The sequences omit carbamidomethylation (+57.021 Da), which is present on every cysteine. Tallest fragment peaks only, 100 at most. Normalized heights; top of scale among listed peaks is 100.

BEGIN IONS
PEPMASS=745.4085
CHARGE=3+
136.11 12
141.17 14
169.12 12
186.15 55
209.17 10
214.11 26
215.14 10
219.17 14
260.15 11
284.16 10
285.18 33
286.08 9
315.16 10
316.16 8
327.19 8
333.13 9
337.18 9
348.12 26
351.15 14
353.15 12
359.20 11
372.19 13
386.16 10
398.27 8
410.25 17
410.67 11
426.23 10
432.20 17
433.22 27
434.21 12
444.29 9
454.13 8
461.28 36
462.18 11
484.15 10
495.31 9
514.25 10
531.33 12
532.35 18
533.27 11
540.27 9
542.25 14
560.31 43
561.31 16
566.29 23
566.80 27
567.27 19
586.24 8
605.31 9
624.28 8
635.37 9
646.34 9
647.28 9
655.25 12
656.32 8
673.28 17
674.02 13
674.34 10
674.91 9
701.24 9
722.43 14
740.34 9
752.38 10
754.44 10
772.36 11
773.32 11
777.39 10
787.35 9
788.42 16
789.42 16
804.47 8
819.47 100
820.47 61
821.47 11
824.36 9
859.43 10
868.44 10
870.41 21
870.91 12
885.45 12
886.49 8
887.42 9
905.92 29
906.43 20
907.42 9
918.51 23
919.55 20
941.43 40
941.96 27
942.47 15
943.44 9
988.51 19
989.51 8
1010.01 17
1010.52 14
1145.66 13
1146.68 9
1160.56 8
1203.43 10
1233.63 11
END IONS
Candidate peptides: {"NVAFVDPASTSGGLVPSYLVLK": "near certain, 99%"}
Molecular formula: C103H164N24O31; Calculated monoisotopic mass: 2233.1994 Da; Explained intensity: 27%; Cleavages seen: 12 of 21; From protein: Phosphonate ABC transporter, periplasmic phosphonate-binding protein (Tery_4993, Q10V17); Species: Trichodesmium erythraeum; Measured neutral mass: 2233.204 Da
Fragment assignments:
260.15: y2
359.20: y3
635.37: y5
722.43: y6
819.47: y7
918.51: y8
1145.66: y11
214.11: b2
285.18: b3
432.20: b4
531.33: b5
646.34: b6
514.25: b5-NH3
186.15: a2
136.11: Y immonium
820.47: y7 isotope
1146.68: y11 isotope

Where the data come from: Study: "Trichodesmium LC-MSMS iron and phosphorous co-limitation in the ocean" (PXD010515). In terms of species, the sample is from Trichodesmium erythraeum IMS101. Experimental condition: strain: IMS101. For digestion, trypsin was used. Data acquired on Orbitrap Fusion. Fragments were measured at unit resolution, so match them within 0.5 m/z.